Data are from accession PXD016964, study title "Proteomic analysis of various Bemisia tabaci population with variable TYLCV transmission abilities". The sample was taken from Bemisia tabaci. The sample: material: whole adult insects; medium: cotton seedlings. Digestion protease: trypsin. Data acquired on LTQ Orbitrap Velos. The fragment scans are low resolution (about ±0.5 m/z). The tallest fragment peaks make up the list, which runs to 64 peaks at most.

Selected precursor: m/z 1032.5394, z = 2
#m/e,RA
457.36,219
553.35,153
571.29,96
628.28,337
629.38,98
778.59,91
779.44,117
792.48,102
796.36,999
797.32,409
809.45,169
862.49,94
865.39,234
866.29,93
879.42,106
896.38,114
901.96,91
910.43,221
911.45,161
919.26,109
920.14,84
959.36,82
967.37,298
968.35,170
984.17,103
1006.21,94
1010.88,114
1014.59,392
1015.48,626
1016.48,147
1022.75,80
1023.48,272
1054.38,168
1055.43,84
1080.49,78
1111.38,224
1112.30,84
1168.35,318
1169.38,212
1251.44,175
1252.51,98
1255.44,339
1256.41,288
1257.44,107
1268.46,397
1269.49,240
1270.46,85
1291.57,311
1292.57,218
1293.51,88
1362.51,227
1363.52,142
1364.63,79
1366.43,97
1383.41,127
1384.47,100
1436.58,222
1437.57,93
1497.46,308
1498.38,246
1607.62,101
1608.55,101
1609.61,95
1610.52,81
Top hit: ILNILNQSGGSGNPAGNGPQR
Conf.: fairly confident, 90%
Elemental formula: C85H142N30O30; Calculated mass: 2063.0508 Da; Bonds covered: 14 of 20; Source protein: Nuclear receptor coactivator 5 (BEMITA_LOCUS8221, A0A9P0A9C7); Taxon: Bemisia tabaci; Precursor neutral mass: 2063.064 Da; Residues whose order the peaks leave open: P14-A15, G18-R21
Labelled peaks:
457.36 → y4
571.29 → y5
628.28 → y6
796.36 → y8
910.43 → y9
967.37 → y10
1054.38 → y11
1111.38 → y12
1168.35 → y13
1255.44 → y14
1383.41 → y15
1497.46 → y16
862.49 → y18(2+)
919.26 → y19(2+)
809.45 → b7
896.38 → b8
1268.46 → b13
1436.58 → b15
1607.62 → b17
1366.43 → y15-NH3
792.48 → b7-NH3
879.42 → b8-NH3
1080.49 → b11-NH3
1251.44 → b13-NH3
1023.48 → parent-H2O(2+)
629.38 → y6 13C
797.32 → y8 13C
911.45 → y9 13C
968.35 → y10 13C
1055.43 → y11 13C
1112.30 → y12 13C
1169.38 → y13 13C
1252.51 → b13-NH3 13C
1256.41 → y14 13C
1269.49 → b13 13C
1384.47 → y15 13C
1437.57 → b15 13C
1498.38 → y16 13C
1608.55 → b17 13C